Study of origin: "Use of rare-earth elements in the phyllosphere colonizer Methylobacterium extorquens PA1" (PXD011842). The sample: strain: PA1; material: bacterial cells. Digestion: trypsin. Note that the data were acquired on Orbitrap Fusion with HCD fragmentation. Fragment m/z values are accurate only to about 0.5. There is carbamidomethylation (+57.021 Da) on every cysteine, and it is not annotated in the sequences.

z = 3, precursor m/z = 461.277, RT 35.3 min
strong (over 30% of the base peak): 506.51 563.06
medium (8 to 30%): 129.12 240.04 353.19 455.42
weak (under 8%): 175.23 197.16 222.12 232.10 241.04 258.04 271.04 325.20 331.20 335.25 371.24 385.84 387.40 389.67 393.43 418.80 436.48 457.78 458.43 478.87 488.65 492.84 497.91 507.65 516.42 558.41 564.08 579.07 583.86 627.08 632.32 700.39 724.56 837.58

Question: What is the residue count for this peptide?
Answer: Number of residues: 11.

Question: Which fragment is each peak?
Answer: 506.51 y8++, 563.06 y9++, 240.04 b2-H2O+, 455.42 prec-H2O+++, 353.19 b3-H2O+, 175.23 y1+, 393.43 y6++, 457.78 y7++, 627.08 y10++, 371.24 b3+, 516.42 y4+

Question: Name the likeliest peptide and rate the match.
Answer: EKLPERIEVIR
Assignment confidence: 99%
Alternative assignments: none

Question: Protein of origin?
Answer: Pyruvate kinase (pyk, A0A1S1P7P5), residues 44 to 54.

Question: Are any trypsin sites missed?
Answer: Count: 2. Location: after K2 and R6.

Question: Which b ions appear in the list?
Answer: b3.